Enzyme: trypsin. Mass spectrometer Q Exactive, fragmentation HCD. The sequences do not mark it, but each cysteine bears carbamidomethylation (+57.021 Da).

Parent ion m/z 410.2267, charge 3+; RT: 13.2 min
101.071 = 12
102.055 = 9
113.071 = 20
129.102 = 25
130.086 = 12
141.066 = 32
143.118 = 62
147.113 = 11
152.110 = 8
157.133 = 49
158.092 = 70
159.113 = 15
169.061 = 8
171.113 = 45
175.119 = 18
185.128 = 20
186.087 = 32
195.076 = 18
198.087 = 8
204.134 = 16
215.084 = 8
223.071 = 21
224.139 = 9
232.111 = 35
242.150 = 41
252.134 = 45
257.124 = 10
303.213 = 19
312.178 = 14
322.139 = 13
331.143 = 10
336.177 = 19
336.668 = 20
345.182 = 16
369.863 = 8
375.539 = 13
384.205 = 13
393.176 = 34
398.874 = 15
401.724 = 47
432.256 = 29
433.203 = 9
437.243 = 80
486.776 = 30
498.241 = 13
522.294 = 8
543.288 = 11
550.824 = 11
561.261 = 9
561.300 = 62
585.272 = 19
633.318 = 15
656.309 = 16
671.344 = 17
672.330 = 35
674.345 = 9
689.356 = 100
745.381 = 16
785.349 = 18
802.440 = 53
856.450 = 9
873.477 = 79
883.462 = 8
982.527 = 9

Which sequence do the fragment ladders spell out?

The neutral mass is 1227.658 Da for the 3+ precursor at m/z 410.2267.

y series read C-terminus first; origin at water plus a proton (19.018):
y1 147.113: +128.095 = K
y2 303.213: +156.100 = R
y3 432.256: +129.043 = E
y4 561.300: +129.044 = E
y5 689.356: +128.056 = Q
y6 802.440: +113.084 = L/I
y7 873.477: +71.037 = A
Subtracting the last y ion from MH+: 355.19 = a gap of unknown composition

b fragments, read from the N-terminus, starting with one proton (1.007):
b2 186.087: +185.080 = possibly A + N, or G + Q
b3 257.124: +71.037 = A

Joining the ladders at b 257.124 and y 873.477: 99.07 = V

Combined: <185.080>AVALQEERK. These steps give only the mass of each gap. L stands for leucine or isoleucine, which have the same mass.

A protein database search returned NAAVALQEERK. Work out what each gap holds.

185.080 = NA (calculated 185.080)
Calculated mass 1227.657 Da; observed 1227.658 Da.

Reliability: secure, 99%
Fragment annotation: {"imm Q": 101.071, "imm E": 102.055, "y1-H2O": 129.102, "y1-NH3": 130.086, "internal AV-CO": 143.118, "y1": 147.113, "y2++": 152.110, "internal AL-CO": 157.133, "a2": 158.092, "b2-NH3": 169.061, "internal AV": 171.113, "internal AL": 185.128, "b2": 186.087, "internal LQ": 242.150, "b3": 257.124, "y2": 303.213, "y5-H2O++": 336.177, "y5-NH3++": 336.668, "y5++": 345.182, "y6++": 401.724, "y3": 432.256, "y7++": 437.243, "y8++": 486.776, "y9++": 522.294, "y4-H2O": 543.288, "y4": 561.300, "y5-H2O": 671.344, "y5-NH3": 672.330, "y5": 689.356, "y6": 802.440, "y7-NH3": 856.450, "y7": 873.477}